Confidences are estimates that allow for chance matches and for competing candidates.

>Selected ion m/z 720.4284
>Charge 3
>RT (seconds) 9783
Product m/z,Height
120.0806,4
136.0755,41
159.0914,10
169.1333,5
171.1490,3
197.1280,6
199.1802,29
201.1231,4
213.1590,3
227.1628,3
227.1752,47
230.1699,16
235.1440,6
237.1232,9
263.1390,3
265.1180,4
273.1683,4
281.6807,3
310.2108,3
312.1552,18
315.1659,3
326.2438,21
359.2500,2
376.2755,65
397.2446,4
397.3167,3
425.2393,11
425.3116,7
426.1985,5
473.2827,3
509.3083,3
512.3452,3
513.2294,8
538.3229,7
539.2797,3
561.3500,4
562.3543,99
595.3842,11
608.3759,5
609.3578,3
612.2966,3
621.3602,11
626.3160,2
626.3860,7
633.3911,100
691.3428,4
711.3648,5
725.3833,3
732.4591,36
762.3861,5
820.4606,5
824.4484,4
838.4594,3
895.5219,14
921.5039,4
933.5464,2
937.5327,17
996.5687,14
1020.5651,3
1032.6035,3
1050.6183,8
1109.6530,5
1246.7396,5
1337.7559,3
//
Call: LLVVSNPVDILTYVAWK[TMT6plex], confident
Formula: C101[13C]4H168N21[15N]O26 | Theoretical neutral mass: 2158.2605 Da | Precursor mass error: +1.3 ppm | Order not fixed by the main ion series: P7-V8
Marked peaks: 633.3911 (y3), 562.3543 (y2), 376.2755 (y1), 227.1752 (b2), 136.0755 (imm(Y)), 732.4591 (y4), 199.1802 (a2), 326.2438 (b3), 312.1552 (int(PVD)), 937.5327 (b9), 230.1699 (intact tag), 895.5219 (y5), 996.5687 (y6), 425.2393 (int(PVDI)), 159.0914 (imm(W)), 237.1232 (int(TY-CO)), 1050.6183 (b10), 626.3860 (b6), 538.3229 (int(PVDIL)), 425.3116 (b4), 197.1280 (int(PV)), 235.1440 (int(YV-CO)), 1246.7396 (b12-H2O), 1109.6530 (y7), 608.3759 (b6-H2O), 169.1333 (int(PV-CO)), 426.1985 (int(NPVD)), 265.1180 (int(TY)), 273.1683 (y2-NH3++), 1337.7559 (y9), 263.1390 (int(YV)), 1032.6035 (b10-H2O), 512.3452 (b5), 397.3167 (a4), 609.3578 (b6-NH3), 213.1590 (int(LV)), 281.6807 (y2++), 359.2500 (y1-NH3)

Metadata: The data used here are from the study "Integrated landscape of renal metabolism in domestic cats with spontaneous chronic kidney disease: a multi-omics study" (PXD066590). Source species: Felis catus. Conditions of this sample: material: kidney medulla. The peptides result from digestion with trypsin. Instrument used: Orbitrap Fusion Lumos.